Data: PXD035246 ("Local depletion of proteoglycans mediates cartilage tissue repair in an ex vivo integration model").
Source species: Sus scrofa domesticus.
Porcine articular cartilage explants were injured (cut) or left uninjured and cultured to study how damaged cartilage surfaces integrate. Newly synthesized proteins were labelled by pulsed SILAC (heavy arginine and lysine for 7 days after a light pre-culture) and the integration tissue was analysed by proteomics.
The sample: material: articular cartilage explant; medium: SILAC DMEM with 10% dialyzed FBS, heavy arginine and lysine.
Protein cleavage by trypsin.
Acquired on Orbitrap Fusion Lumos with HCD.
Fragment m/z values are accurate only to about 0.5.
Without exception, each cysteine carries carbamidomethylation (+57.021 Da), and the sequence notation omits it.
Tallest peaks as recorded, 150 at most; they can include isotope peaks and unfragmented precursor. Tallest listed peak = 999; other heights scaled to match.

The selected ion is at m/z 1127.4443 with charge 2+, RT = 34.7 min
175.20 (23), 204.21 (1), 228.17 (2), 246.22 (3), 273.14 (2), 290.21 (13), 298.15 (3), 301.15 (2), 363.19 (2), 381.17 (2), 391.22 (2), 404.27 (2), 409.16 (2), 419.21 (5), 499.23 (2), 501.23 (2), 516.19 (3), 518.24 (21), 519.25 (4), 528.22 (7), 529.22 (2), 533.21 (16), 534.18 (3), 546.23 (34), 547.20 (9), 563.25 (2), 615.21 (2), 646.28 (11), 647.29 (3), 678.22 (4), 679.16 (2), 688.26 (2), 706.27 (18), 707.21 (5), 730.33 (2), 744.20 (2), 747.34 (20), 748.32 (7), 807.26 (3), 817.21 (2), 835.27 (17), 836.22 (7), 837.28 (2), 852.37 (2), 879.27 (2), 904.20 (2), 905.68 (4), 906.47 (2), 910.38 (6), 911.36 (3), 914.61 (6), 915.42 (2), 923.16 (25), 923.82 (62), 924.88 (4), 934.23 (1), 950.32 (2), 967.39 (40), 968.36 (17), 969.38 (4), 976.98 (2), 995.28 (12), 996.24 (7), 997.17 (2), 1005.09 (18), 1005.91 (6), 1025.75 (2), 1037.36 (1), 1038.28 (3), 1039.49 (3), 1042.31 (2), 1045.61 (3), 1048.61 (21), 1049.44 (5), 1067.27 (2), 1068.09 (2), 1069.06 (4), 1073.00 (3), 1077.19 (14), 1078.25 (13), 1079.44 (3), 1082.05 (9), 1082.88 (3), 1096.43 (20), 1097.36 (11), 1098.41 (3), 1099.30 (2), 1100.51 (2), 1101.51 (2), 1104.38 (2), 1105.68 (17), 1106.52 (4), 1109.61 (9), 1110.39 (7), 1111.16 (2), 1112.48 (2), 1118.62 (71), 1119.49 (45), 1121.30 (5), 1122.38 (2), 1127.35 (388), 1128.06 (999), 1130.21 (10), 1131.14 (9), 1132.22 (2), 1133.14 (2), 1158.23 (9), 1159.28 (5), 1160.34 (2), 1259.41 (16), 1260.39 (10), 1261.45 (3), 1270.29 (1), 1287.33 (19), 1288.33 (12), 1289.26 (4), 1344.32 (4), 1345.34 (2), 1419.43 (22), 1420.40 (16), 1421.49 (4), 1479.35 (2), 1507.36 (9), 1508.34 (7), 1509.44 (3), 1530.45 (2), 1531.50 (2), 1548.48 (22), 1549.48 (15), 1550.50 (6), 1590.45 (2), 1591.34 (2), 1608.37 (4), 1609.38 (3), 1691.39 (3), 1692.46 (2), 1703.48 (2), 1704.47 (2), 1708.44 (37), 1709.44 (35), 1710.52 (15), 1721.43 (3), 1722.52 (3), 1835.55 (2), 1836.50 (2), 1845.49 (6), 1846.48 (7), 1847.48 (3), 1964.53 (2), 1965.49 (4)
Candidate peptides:
1) TGSYHCECYEGYTLNEDR - 99%
Theoretical neutral mass: 2252.8739 Da
Explained intensity: 32%
Bond coverage: 17 of 17
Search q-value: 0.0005
Stretches of unproven order: none
Matched peaks: y1 at 175.20 | b3-H2O at 228.17 | b3 at 246.22 | y2-NH3 at 273.14 | y2 at 290.21 | a4 at 381.17 | b4-H2O at 391.22 | b4 at 409.16 | y3 at 419.21 | y4-NH3 at 516.19 | a5 at 518.24 | b5-H2O at 528.22 | b5-H2O isotope at 529.22 | y4 at 533.21 | y4 isotope at 534.18 | b5 at 546.23 | b5 isotope at 547.20 | y5 at 646.28 | y5 isotope at 647.29 | a6 at 678.22 | b6-H2O at 688.26 | b6 at 706.27 | b6 isotope at 707.21 | y6-NH3 at 730.33 | y6 at 747.34 | y6 isotope at 748.32 | a7 at 807.26 | b7-H2O at 817.21 | b7 at 835.27 | b7 isotope at 836.22 | y7 at 910.38 | y7 isotope at 911.36 | y14^2 at 923.82 | y8-NH3 at 950.32 | y8 at 967.39 | y8 isotope at 968.36 | b8 at 995.28 | b8 isotope at 996.24 | y15^2 at 1005.09 | y16^2 at 1048.61 | y17^2 at 1077.19 | y9 at 1096.43 | y9 isotope at 1097.36 | p-H2O^2 at 1118.62 | b9 at 1158.23 | b9 isotope at 1159.28 | y10 at 1259.41 | y10 isotope at 1260.39 | b10 at 1287.33 | b10 isotope at 1288.33 | b11 at 1344.32 | b11 isotope at 1345.34 | y11 at 1419.43 | y11 isotope at 1420.40 | b12 at 1507.36 | b12 isotope at 1508.34 | y12 at 1548.48 | y12 isotope at 1549.48 | b13-H2O at 1590.45 | b13-H2O isotope at 1591.34 | b13 at 1608.37 | b13 isotope at 1609.38 | y13 at 1708.44 | y13 isotope at 1709.44 | b15 at 1835.55 | b15 isotope at 1836.50 | y14 at 1845.49 | y14 isotope at 1846.48